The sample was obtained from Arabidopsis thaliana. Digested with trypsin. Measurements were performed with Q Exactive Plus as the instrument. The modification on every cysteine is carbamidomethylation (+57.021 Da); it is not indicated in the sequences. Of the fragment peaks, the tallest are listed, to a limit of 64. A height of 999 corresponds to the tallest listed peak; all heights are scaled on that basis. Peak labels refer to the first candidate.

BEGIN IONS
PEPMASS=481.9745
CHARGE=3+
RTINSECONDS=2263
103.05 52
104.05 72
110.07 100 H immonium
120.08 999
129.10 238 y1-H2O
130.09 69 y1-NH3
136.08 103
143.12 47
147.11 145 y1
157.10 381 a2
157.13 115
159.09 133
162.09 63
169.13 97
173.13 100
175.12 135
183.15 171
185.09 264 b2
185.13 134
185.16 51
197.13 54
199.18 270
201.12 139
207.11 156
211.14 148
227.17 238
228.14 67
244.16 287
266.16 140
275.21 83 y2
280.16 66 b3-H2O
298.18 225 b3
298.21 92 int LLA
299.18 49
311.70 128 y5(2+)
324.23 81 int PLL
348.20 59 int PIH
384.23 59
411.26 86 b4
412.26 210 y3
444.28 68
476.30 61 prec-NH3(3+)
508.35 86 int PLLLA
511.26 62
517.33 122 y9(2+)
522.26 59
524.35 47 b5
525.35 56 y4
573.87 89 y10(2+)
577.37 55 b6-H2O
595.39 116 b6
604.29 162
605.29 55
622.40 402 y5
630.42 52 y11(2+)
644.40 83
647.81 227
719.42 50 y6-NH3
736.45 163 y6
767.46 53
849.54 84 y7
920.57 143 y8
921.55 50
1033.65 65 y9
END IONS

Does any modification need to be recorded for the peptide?
None to report.

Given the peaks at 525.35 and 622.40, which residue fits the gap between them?
With a residue mass of 97.05, proline (P) matches the gap of 97.05.

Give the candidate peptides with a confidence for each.
SPLLLALNPIHKK
Estimated confidence: secure

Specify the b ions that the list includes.
b2, b3, b4, b5 and b6.